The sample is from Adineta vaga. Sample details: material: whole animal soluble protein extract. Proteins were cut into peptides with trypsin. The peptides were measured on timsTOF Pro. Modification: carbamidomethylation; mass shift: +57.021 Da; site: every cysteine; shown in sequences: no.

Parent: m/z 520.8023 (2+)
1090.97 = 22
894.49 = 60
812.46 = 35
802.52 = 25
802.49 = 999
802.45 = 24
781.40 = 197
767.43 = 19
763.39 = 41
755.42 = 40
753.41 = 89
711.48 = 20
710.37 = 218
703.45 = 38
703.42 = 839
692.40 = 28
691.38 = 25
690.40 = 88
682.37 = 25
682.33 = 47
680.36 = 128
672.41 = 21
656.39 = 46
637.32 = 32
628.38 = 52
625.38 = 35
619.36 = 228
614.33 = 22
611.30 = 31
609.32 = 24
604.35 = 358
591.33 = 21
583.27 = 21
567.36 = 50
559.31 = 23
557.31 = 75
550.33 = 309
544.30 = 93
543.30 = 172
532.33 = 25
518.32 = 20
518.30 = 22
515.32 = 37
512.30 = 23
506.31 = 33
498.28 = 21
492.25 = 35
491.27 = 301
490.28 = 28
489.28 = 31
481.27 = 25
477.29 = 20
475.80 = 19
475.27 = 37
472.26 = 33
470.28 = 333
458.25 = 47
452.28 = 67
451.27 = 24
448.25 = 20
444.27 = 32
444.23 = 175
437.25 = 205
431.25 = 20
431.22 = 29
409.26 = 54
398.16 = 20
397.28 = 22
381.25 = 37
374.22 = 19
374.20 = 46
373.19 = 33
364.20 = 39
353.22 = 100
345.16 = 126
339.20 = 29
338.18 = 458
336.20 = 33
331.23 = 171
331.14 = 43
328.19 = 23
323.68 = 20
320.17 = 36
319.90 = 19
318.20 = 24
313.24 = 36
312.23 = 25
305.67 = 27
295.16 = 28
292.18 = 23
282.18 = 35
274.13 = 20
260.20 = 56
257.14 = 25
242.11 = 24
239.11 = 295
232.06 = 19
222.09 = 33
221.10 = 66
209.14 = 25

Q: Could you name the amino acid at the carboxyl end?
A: Lysine (K)

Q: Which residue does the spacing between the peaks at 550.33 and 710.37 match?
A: Measured gap 160.04 versus residue mass 160.03: a match to cysteine (C) with carbamidomethylation.

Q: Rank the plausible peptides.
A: THVVLCALK, confident

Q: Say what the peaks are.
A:
802.49 y7
703.42 y6
338.18 b3
604.35 y5
470.28 y8^2
550.33 b5
491.27 y4
239.11 b2
710.37 b6
437.25 b4
781.40 b7
444.23 int(VLCA)
331.23 y3
345.16 int(LCA)
753.41 a7
221.10 b2-18
894.49 b8
260.20 y2
458.25 int(LCAL)
763.39 b7-18
320.17 b3-18
373.19 int(VLC)
472.26 int(VVLC)
336.20 int(HVV)
532.33 b5-18
312.23 int(VVL)
682.37 a6

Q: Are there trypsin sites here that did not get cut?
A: Zero missed sites.